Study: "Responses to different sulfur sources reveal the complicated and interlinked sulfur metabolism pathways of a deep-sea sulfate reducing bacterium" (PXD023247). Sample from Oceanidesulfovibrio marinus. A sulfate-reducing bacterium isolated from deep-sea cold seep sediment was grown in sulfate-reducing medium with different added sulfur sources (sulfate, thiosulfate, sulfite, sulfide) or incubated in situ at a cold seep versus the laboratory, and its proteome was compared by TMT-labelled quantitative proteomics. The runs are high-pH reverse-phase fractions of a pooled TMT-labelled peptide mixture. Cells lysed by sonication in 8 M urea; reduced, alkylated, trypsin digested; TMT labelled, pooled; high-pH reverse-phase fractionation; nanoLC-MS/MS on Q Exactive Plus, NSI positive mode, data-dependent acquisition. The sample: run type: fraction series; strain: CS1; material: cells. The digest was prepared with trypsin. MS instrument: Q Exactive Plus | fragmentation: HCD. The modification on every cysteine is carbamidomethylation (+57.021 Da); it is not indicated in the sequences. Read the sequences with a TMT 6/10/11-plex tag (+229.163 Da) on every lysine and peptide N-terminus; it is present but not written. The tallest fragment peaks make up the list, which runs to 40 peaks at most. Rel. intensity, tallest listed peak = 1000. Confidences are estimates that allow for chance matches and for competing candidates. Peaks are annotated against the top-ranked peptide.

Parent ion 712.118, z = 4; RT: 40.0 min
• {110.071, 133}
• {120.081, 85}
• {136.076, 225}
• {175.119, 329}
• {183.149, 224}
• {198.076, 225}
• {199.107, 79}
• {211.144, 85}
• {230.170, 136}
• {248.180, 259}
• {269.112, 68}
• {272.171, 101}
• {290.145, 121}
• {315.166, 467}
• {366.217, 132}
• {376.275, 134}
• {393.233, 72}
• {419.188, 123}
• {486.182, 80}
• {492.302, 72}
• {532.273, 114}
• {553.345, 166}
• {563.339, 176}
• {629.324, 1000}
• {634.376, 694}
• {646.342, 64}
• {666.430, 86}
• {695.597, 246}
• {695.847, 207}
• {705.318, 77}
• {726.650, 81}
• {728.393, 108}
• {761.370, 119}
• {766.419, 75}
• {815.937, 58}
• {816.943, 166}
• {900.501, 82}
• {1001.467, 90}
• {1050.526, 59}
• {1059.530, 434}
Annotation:
| m/z | ion |
|---|---|
| 175.119 | y1+ |
| 290.145 | y2+ |
| 419.188 | y3+ |
| 532.273 | y4+ |
| 629.324 | y5+ |
| 315.166 | y5++ |
| 728.393 | y6+ |
| 1001.467 | y18++ |
| 393.233 | b1+ |
| 492.302 | b2+ |
| 563.339 | b3+ |
| 634.376 | b4+ |
| 766.419 | b12++ |
| 816.943 | b13++ |
| 1059.530 | b18++ |
| 1050.526 | b18-H2O++ |
| 183.149 | int(PL-CO) |
| 199.107 | int(TP) |
| 211.144 | int(PL) |
| 486.182 | int(PTGDD) |
| 136.076 | imm(Y) |
| 230.170 | whole tag |
Leading candidate: YVAAPLSTIDRDTPTGDDVPIEDR
Estimated probability: 99%
Mods: only the fixed ones; Molecular formula: C120[13C]4H198N31[15N]O44; Bonds covered: 13 of 23; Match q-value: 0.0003; From protein: Methylthioribose-1-phosphate isomerase (mtnA, A0A6P1ZH20); Organism: Oceanidesulfovibrio marinus; Peptide ends: one end was not made by the enzyme